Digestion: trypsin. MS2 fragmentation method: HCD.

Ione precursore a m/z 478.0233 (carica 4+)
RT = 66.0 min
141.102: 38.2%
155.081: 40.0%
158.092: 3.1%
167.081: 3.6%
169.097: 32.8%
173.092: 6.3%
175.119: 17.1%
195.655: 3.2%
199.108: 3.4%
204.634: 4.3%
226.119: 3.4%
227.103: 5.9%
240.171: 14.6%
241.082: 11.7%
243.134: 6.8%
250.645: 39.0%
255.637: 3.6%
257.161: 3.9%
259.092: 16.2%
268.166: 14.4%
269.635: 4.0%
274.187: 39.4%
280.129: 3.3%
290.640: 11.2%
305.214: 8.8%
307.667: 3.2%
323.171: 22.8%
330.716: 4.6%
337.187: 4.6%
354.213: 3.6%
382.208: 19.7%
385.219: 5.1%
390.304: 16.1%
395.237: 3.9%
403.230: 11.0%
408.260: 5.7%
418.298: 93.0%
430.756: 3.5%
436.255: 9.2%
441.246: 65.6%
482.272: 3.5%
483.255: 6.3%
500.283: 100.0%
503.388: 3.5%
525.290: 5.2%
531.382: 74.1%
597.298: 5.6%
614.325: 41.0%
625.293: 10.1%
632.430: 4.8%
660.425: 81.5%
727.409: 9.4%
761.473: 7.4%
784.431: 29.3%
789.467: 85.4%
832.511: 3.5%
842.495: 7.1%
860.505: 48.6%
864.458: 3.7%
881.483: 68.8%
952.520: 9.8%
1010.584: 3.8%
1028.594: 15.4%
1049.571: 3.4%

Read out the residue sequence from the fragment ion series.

From precursor m/z 478.0233 and charge 4+, the neutral mass comes to 1908.064 Da.

y series, reading in from the C-terminus, initial value water plus a proton (19.018):
y1 175.119: +156.101 = R
y2 274.187: +99.068 = V
y3 403.230: +129.043 = E
y4 500.283: +97.053 = P
y5 614.325: +114.042 = N
y6 727.409: +113.084 = L/I
y7 784.431: +57.022 = G
y8 881.483: +97.052 = P
y9 952.520: +71.037 = A
y10 1049.571: +97.051 = P
Whole peptide (MH+) minus the last y ion: 859.50 = a gap, not read here

From a start of one proton (1.007), the b ions read from the N-terminal end:
b1 418.298: +417.291 = L/I with the terminal +304.21
b2 531.382: +113.084 = L/I
b3 660.425: +129.043 = E
b4 789.467: +129.042 = E
b5 860.505: +71.038 = A
b7 1028.594: +168.089 = possibly A + P

The spectrum matches (+304.21)-IIEEAPAPGINPEVR, whose calculated mass is 1908.064 Da. The mass differences alone cannot distinguish L from I.

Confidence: 0.99
Fragment assignments: y(1) (175.119); y(2) (274.187); y(3) (403.230); y(4) (500.283); y(4) 2+ (250.645); y(5) (614.325); y(5) 2+ (307.667); y(6) (727.409); y(7) (784.431); y(8) (881.483); y(8) 2+ (441.246); y(9) (952.520); y(10) (1049.571); y(10) 2+ (525.290); b(1) (418.298); b(2) (531.382); b(3) (660.425); b(4) (789.467); b(5) (860.505); b(7) (1028.594); y(1)-NH3 (158.092); y(2)-NH3 (257.161); y(3)-H2O (385.219); y(4)-H2O (482.272); y(4)-NH3 (483.255); y(5)-NH3 (597.298); y(8)-NH3 (864.458); b(5)-H2O (842.495); b(7)-H2O (1010.584); a(1) (390.304); a(2) (503.388); a(3) (632.430); a(4) (761.473); a(5) (832.511); int AP-CO (141.102); int PG (155.081); int AP (169.097); int PE-CO (199.108); int APG (226.119); int PE (227.103); int EE-H2O (241.082); int IE (243.134); int EE (259.092); int PGI (268.166); int PAPG (323.171); int APAP (337.187); int PGIN (382.208); int PAPGI (436.255); whole tag (305.214)